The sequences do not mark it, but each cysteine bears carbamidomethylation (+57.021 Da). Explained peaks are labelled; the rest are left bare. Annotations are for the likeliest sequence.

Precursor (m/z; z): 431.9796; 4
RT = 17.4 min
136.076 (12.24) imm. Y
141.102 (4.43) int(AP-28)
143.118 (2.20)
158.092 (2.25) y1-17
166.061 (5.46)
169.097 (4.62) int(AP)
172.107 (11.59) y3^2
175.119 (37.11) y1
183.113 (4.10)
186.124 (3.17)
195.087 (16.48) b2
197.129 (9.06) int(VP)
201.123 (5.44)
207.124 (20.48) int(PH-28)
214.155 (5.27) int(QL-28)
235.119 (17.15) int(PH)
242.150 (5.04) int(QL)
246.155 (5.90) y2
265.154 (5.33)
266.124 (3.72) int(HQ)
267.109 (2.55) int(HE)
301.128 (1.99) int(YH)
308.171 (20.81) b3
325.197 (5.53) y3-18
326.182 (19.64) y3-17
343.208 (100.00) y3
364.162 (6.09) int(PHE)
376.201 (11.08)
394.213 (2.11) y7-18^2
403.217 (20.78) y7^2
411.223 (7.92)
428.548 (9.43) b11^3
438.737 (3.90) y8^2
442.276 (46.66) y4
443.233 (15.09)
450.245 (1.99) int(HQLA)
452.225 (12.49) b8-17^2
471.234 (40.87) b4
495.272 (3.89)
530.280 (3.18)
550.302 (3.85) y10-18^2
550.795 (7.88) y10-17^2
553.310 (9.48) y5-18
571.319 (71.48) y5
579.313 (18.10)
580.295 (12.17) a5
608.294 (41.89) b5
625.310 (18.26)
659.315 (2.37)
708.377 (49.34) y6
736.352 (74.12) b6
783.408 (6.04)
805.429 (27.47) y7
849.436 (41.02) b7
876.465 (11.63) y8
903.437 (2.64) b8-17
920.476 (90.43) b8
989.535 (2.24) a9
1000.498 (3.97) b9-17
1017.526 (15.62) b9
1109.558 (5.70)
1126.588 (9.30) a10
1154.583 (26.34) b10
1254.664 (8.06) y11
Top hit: HGLYHQLAPHEVPAR (near certain, 99%)
PTMs: none
Formula: C78H117N25O20
Monoisotopic mass: 1723.8907 Da
Error: -0.8 ppm
Explained intensity: 89%
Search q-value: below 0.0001
Source protein: S-methyl-5'-thioadenosine phosphorylase (SMACR_06132, A0A8S8ZEG2)
Residues: 63-77
Residues whose order the peaks leave open: H1-G2

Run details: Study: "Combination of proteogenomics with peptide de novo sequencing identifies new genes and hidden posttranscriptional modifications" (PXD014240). Sample from Sordaria macrospora. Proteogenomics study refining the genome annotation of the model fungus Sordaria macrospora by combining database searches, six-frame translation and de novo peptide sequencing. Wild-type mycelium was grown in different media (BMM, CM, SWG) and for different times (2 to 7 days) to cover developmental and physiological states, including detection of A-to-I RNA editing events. Sample conditions: strain: R19027 (wild type); genotype: wild type; genome: PRJNA391581; material: mycelium; time: 7 days; medium: BMM liquid medium; method: trypsin digestion, pH 8. Digestion protease: trypsin.